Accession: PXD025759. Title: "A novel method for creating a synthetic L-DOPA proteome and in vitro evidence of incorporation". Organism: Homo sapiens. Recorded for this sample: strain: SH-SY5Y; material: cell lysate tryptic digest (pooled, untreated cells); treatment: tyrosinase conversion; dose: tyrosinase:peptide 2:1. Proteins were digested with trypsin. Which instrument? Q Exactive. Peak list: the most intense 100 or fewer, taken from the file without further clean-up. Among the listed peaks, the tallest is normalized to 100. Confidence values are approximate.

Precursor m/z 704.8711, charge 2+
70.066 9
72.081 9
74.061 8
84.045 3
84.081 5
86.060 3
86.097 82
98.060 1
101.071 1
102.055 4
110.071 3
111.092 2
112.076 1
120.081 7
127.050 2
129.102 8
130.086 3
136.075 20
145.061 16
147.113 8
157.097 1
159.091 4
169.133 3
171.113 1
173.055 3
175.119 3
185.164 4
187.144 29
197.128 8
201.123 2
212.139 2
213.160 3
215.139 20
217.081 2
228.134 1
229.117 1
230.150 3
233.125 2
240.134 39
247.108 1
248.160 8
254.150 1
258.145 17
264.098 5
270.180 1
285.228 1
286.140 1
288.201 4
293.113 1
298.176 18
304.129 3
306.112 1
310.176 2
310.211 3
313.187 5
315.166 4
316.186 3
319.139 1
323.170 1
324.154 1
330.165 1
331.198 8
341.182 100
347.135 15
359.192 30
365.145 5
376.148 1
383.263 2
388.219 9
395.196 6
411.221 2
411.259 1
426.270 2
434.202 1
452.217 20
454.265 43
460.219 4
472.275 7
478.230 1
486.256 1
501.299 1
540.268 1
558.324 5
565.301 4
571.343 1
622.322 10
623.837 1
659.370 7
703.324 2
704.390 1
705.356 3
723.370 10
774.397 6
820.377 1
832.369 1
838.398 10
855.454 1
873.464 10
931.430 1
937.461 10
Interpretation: (carb)-TLTIVDTGIGM(ox)TK
Match probability: 0.45
Other possibilities: (carb)-TLTLVDTGIGM(ox)TK (0.45)
Observed mass: 1407.728 Da
Ion assignments, assuming the first: 147.113 y1 | 248.160 y2 | 395.196 y3 | 452.217 y4 | 565.301 y5 | 622.322 y6 | 723.370 y7 | 838.398 y8 | 937.461 y9 | 145.061 b1 | 258.145 b2 | 359.192 b3 | 472.275 b4 | 571.343 b5 | 129.102 y1-H2O | 130.086 y1-NH3 | 388.219 y4-CH4SO | 434.202 y4-H2O | 501.299 y5-CH4SO | 558.324 y6-CH4SO | 659.370 y7-CH4SO | 774.397 y8-CH4SO | 873.464 y9-CH4SO | 623.837 y12-H2O^2 | 240.134 b2-H2O | 341.182 b3-H2O | 454.265 b4-H2O | 230.150 a2 | 331.198 a3 | 171.113 int. GI | 185.164 int. IV-CO | 187.144 int. LT-CO | 197.128 int. LT-H2O | 213.160 int. IV | 215.139 int. LT | 217.081 int. DT | 228.134 int. GIG | 306.112 int. GM(ox)T | 72.081 imm(V) | 74.061 imm(T) | 84.081 imm(K-NH3) | 86.097 imm(L/I)